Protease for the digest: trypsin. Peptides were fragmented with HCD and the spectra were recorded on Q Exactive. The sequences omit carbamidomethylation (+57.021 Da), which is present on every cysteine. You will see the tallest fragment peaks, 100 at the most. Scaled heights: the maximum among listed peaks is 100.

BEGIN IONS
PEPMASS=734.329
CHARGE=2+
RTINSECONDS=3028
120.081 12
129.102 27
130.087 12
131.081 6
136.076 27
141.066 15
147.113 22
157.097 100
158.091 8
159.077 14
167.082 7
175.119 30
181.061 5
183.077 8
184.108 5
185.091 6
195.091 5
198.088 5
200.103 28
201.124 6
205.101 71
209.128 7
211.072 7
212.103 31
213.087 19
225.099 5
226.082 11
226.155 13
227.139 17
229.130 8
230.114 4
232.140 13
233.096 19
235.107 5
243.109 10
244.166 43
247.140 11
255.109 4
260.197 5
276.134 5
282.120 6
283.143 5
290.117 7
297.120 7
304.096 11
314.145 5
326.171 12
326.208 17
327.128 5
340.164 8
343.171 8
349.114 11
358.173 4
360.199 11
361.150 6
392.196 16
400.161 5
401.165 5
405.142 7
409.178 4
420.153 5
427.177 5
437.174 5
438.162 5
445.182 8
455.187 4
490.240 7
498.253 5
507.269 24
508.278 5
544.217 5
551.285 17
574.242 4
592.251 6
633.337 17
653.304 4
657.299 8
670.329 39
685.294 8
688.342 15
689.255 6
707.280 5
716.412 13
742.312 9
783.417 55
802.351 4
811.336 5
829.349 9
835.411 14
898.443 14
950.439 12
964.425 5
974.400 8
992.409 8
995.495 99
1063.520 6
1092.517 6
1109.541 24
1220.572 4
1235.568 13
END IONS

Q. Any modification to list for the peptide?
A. No reportable modification.

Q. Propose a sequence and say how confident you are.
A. TMGDIDFHGSYPK
Confidence: 90%

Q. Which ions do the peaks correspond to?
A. y1 at 147.113; y2 at 244.166; y5 at 551.285; y6 at 688.342; y7 at 835.411; y8 at 950.439; y9 at 1063.520; y11 at 1235.568; b2 at 233.096; b3 at 290.117; b4 at 405.142; b9 at 974.400; y1-H2O at 129.102; y1-NH3 at 130.087; y2-H2O at 226.155; y2-NH3 at 227.139; y6-H2O at 670.329; a2 at 205.101; int(HGS) at 282.120; int(MGD) at 304.096; int(DFH) at 400.161; int(GDID) at 401.165; int(HGSY) at 445.182; imm. F at 120.081; imm. Y at 136.076
Further peaks fit a co-eluting peptide: GTAQNPDIYFQGR, 2+, precursor 733.86. Ions: b2 at 159.077; y1 at 175.119; b3 at 230.114; y2 at 232.140; b4 at 358.173; y3 at 360.199; y4 at 507.269; y6 at 783.417; y7 at 898.443; y8 at 995.495; y9 at 1109.541